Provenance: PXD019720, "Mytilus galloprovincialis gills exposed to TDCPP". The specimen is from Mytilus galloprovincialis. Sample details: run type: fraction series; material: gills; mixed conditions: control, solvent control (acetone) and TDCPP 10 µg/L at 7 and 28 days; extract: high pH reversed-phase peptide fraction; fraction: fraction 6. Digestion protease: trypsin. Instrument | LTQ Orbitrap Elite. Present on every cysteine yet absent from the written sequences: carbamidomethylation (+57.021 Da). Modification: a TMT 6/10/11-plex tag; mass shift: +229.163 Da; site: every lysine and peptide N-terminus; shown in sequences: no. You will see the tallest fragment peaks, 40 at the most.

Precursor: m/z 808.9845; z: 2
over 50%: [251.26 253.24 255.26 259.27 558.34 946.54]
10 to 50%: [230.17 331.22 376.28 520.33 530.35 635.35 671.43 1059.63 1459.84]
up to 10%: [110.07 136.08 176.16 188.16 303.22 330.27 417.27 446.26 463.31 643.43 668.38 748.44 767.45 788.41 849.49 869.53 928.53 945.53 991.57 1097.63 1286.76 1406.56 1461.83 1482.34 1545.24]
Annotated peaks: y1+ (376.28); y2+ (463.31); y3+ (520.33); y4+ (635.35); y5+ (748.44); y6+ (849.49); y7+ (946.54); y8+ (1059.63); y10+ (1286.76); b1+ (331.22); b3+ (558.34); b4+ (671.43); b6+ (869.53); b8+ (1097.63); y7-H2O+ (928.53); a1+ (303.22); a2+ (417.27); a3+ (530.35); a4+ (643.43); intact tag (230.17)
Putative peptide: TNIIPTIDGSK
Posterior probability: 99%
Calculated monoisotopic mass: 1615.9551 Da | Protein's organism: Mytilus galloprovincialis | Precursor neutral mass: 1615.954 Da | Order not fixed by the main ion series: N2-I3